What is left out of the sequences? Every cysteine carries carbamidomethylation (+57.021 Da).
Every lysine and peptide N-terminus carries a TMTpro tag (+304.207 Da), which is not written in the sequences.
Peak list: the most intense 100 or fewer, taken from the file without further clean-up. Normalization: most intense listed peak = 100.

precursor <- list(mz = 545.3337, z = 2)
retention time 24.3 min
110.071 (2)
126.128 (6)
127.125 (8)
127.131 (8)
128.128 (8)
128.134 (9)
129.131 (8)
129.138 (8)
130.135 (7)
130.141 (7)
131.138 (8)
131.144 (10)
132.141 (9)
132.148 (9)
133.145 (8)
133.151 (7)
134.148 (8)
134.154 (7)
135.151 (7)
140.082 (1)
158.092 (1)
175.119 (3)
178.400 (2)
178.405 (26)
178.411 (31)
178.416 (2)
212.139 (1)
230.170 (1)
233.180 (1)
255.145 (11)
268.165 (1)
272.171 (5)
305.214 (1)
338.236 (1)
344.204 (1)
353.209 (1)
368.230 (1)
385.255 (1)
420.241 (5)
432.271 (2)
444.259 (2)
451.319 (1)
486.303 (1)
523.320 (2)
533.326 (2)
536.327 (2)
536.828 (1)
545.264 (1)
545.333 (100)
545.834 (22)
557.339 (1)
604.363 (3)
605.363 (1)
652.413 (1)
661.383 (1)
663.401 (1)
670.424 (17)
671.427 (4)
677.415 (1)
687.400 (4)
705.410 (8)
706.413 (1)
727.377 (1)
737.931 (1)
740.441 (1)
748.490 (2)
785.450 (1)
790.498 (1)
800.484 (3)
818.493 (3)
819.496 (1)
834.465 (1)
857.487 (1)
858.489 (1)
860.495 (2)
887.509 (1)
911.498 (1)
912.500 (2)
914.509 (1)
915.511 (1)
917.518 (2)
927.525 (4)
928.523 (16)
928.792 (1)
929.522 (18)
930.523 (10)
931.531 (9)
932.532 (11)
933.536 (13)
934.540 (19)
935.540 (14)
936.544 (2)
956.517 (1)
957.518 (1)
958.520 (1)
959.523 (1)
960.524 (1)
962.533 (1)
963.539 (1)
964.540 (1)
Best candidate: DLATLPR (99%)
PTMs: only the fixed ones
Formula: C42[13C]7H85N11[15N]2O14
Monoisotopic mass: 1088.6514 Da
Precursor mass error: +1.3 ppm
Intensity explained: 61%
Bond coverage: 6 of 6
Species: Homo sapiens
Order taken from the database: none
Identified fragments: reporter (126.13), reporter (127.13), reporter (127.13), reporter (128.13), reporter (128.13), reporter (129.13), reporter (129.14), reporter (130.14), reporter (130.14), reporter (131.14), reporter (131.14), reporter (132.14), reporter (132.15), reporter (133.15), reporter (133.15), reporter (134.15), reporter (134.15), reporter (135.15), y1-NH3+ (158.09), y1+ (175.12), y2-NH3+ (255.15), y2+ (272.17), whole tag (305.21), y3-NH3+ (368.23), y3+ (385.26), b1+ (420.24), y4+ (486.30), b2+ (533.33), precursor-H2O++ (536.33), precursor-H2O++ M+1 (536.83), precursor++ (545.33), precursor++ M+1 (545.83), y5+ (557.34), b3+ (604.36), b3+ M+1 (605.36), y6-H2O+ (652.41), y6+ (670.42), y6+ M+1 (671.43), a4+ (677.42), b4-H2O+ (687.40), b4+ (705.41), b4+ M+1 (706.41), a5+ (790.50), b5-H2O+ (800.48), b5+ (818.49), b5+ M+1 (819.50)

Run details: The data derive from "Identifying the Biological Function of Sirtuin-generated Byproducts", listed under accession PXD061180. Organism(s): Homo sapiens. Sample details: strain: HCT116; material: cell lysate; extract: soluble fraction after 48-58 °C heat gradient; multiplexed treatments: water control, O-acetyl-ADP-ribose, ADP-ribose, nicotinamide, NAD, AMP (1 mM each). Peptides were generated by digestion with trypsin. Instrument and fragmentation method: Orbitrap Fusion Lumos, HCD.